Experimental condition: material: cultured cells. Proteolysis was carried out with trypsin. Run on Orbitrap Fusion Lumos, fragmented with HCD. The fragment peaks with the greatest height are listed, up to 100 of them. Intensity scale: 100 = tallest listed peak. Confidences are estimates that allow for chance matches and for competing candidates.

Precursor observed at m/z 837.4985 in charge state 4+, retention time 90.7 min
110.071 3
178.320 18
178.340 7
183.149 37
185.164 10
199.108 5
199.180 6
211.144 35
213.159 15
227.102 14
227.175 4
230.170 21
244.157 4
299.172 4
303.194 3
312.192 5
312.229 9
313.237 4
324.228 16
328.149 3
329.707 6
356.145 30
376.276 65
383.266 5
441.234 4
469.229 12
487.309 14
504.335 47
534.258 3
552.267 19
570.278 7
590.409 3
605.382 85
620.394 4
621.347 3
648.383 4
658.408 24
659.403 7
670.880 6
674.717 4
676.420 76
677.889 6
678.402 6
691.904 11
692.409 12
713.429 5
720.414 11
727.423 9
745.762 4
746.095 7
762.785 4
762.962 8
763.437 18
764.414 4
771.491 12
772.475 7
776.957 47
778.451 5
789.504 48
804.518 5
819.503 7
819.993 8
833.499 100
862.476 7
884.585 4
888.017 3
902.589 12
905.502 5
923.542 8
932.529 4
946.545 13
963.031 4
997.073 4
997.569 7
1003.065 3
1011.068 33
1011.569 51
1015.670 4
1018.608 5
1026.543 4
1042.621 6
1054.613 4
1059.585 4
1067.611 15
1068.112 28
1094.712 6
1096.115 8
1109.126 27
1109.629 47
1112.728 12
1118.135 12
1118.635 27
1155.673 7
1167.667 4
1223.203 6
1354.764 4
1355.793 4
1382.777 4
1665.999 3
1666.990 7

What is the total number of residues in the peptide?
Length: 26 residues.

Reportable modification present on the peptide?
Yes. To report: a TMT 6/10/11-plex tag on K10 and a TMT 6/10/11-plex tag on K26.

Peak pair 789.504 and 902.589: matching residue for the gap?
The observed gap, 113.085, agrees with the residue mass of leucine or isoleucine (L/I), 113.084.

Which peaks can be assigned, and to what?
376.276  y1
504.335  y2
605.382  y3
303.194  y3^2+
676.420  y4
789.504  y5
902.589  y6
1015.670  y7
1112.728  y8
213.159  b2
312.229  b3
383.266  b4
648.383  b6
862.476  b8
691.904  b10^2+
720.414  b11^2+
776.957  b12^2+
1665.999  b13
833.499  b13^2+
946.545  b15^2+
1011.068  b16^2+
1067.611  b17^2+
1118.135  b18^2+
745.762  b18^3+
1223.203  b20^2+
487.309  y2-NH3
244.157  y2-NH3^2+
658.408  y4-H2O
329.707  y4-H2O^2+
771.491  y5-H2O
772.475  y5-NH3
884.585  y6-H2O
1094.712  y8-H2O
1109.126  b18-H2O^2+
1109.629  b18-NH3^2+
185.164  a2
183.149  internal-LP-CO
199.108  internal-TP
199.180  internal-LL-CO
211.144  internal-LP
227.102  internal-PE
227.175  internal-LL
299.172  internal-VAQ
312.192  internal-LTP
324.228  internal-LLP
356.145  internal-PEE
441.234  internal-ELTP
469.229  internal-LPEE
570.278  internal-PEELT
620.394  internal-VYK[+229.1629]
110.071  Imm-H
230.170  cleaved tag
692.409  b10^2+ isotope
746.095  b18^3+ isotope
1011.569  b16^2+ isotope
1068.112  b17^2+ isotope
1118.635  b18^2+ isotope
1666.990  b13 isotope

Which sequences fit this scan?
VLVAQHDVYK[+229.1629]GLLPEELTPLILATQK[+229.1629] (0.99)